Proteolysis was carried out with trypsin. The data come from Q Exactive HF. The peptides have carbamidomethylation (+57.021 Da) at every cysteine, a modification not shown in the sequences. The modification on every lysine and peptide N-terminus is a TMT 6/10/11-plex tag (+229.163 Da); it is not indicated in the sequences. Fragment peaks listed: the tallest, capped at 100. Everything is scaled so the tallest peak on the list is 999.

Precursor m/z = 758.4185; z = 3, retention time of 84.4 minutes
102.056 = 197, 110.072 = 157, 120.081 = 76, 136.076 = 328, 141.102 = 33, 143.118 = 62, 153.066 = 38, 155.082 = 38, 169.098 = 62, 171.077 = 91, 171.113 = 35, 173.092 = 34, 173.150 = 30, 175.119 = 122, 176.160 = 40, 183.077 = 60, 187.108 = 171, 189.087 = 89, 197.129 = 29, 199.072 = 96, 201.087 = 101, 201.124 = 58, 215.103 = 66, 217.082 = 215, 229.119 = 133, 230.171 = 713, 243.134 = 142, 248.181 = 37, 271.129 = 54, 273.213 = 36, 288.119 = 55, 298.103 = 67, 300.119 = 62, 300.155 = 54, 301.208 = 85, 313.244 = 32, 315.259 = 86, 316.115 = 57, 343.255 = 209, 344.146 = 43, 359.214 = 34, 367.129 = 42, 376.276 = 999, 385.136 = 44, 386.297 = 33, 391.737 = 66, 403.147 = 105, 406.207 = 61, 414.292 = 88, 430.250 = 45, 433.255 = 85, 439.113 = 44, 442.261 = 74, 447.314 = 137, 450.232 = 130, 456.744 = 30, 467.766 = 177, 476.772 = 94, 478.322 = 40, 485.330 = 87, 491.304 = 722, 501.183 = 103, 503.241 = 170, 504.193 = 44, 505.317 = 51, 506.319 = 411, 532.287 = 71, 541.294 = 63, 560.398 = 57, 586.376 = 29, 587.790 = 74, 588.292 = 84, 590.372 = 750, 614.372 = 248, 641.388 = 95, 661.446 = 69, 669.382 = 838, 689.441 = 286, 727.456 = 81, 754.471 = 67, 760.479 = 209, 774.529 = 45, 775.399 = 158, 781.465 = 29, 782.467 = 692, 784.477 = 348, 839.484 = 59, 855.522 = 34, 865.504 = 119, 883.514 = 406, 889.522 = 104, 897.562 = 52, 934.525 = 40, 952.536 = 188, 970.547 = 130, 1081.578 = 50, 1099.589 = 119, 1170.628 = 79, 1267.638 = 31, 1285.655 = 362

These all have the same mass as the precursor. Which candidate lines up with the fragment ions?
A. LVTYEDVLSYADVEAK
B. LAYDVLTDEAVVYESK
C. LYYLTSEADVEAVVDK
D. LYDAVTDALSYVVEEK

The answer is C. Matches (b and y ions) = 3 for A, 3 for B, 15 for C and 4 for D.

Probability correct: 99%
Explained peaks:
102.056  imm E
136.076  imm Y
143.118  AV-CO internal
171.077  TS-H2O internal
171.113  AV internal
173.092  EA-CO internal
183.077  EA-H2O internal
187.108  DV-CO internal
189.087  TS internal
199.072  SE-H2O internal
201.087  EA internal
201.124  VE-CO internal
215.103  DV internal
217.082  SE internal
229.119  VE internal
230.171  cleaved tag
288.119  SEA internal
298.103  EAD-H2O internal
300.155  VEA internal
315.259  a1
316.115  EAD internal
343.255  b1
344.146  DVE internal
376.276  y1
403.147  SEAD internal
478.322  a2
491.304  y2
506.319  b2
590.372  y3
641.388  a3
669.382  b3
689.441  y4
754.471  a4
760.479  y5
782.467  b4
855.522  a5
865.504  b5-H2O
883.514  b5
889.522  y6
952.536  b6-H2O
970.547  b6
1081.578  b7-H2O
1099.589  b7
1170.628  b8
1267.638  b9-H2O
1285.655  b9